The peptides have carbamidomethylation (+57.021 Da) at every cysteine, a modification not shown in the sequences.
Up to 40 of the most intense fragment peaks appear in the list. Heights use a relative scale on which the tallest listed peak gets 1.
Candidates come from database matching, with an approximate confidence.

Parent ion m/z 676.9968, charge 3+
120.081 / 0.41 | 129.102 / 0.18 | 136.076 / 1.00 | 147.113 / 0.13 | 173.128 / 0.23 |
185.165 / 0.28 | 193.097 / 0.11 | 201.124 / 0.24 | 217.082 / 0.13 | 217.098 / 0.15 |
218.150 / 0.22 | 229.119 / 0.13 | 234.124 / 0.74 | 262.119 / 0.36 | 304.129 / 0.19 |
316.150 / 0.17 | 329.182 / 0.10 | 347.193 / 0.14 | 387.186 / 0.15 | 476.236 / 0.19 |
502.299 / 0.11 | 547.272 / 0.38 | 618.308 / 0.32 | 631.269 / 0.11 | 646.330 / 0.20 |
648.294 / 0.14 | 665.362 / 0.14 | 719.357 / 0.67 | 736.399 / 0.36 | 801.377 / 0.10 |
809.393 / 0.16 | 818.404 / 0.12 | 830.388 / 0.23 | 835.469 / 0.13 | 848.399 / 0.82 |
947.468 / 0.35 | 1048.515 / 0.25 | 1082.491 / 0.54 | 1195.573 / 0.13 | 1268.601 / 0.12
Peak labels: 147.113 is y1, 218.150 is y2, 347.193 is y3, 476.236 is y4, 547.272 is y5, 618.308 is y6, 719.357 is y7, 848.399 is y8, 947.468 is y9, 1048.515 is y10, 1268.601 is y12, 262.119 is b2, 648.294 is b6, 818.404 is b8, 129.102 is y1-H2O, 201.124 is y2-NH3, 329.182 is y3-H2O, 830.388 is y8-H2O, 631.269 is b6-NH3, 801.377 is b8-NH3, 234.124 is a2, 217.082 is SE internal, 229.119 is EV internal, 316.150 is SEV internal, 387.186 is SEVA internal, 120.081 is Imm-F, 136.076 is Imm-Y
Interpretation: NFSEVALGYTVETAAEEAK (firm, 99%)
Monoisotopic mass: 2027.9688 Da; Intensity explained: 74%; Bond coverage: 14 of 18; From protein: NADPH-dependent glutamate synthase (gltA, A0A857DIQ5); Protein positions: 21-39; Organism: Dehalobacter restrictus; Measured neutral mass: 2027.969 Da

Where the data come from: Sample: Dehalobacter restrictus. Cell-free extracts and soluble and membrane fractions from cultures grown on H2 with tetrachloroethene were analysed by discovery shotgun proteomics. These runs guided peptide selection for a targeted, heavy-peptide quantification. Cleaved with trypsin. Mass spectrometer: Orbitrap Exploris 480. Fragmentation method: HCD.